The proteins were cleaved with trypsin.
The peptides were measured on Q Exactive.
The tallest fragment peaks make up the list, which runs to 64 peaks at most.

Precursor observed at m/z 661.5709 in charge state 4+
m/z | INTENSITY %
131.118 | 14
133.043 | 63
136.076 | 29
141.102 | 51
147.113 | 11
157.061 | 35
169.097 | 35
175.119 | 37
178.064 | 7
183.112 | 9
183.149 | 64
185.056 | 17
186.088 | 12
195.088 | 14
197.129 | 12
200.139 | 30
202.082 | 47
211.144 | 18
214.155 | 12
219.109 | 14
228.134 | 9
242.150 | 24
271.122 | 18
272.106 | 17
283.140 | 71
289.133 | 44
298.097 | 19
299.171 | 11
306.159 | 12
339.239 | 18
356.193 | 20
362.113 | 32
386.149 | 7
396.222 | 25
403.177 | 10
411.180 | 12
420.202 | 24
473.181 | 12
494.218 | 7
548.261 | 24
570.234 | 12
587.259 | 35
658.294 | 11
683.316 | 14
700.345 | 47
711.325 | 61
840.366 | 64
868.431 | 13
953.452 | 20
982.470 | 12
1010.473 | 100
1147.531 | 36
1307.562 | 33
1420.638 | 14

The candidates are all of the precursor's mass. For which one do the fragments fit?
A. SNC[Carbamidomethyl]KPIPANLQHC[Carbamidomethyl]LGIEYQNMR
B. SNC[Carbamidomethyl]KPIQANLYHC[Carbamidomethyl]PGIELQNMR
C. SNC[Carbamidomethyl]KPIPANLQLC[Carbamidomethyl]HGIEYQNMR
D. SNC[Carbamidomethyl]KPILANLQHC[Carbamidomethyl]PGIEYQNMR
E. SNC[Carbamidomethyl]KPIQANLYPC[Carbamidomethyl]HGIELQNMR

Select C (SNC[Carbamidomethyl]KPIPANLQLC[Carbamidomethyl]HGIEYQNMR).

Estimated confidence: high
Marked peaks: 175.119 (y1+); 306.159 (y2+); 420.202 (y3+); 548.261 (y4+); 711.325 (y5+); 840.366 (y6+); 953.452 (y7+); 1010.473 (y8+); 1147.531 (y9+); 1307.562 (y10+); 1420.638 (y11+); 202.082 (b2+); 362.113 (b3+); 587.259 (b5+); 700.345 (b6+); 868.431 (b8+); 982.470 (b9+); 289.133 (y2-NH3+); 403.177 (y3-NH3+); 185.056 (b2-NH3+); 473.181 (b4-NH3+); 570.234 (b5-NH3+); 683.316 (b6-NH3+); 141.102 (PA-CO internal); 169.097 (PA internal); 183.149 (PI-CO internal); 186.088 (AN internal); 195.088 (HG internal); 200.139 (NL-CO internal); 211.144 (PI internal); 214.155 (LQ-CO internal); 228.134 (NL internal); 242.150 (LQ internal); 283.140 (PAN internal); 298.097 (C[Carbamidomethyl]H internal); 299.171 (ANL internal); 339.239 (KPI internal); 356.193 (NLQ internal); 396.222 (IPAN internal); 411.180 (LC[Carbamidomethyl]H internal); 133.043 (Imm-C(cam)); 136.076 (Imm-Y)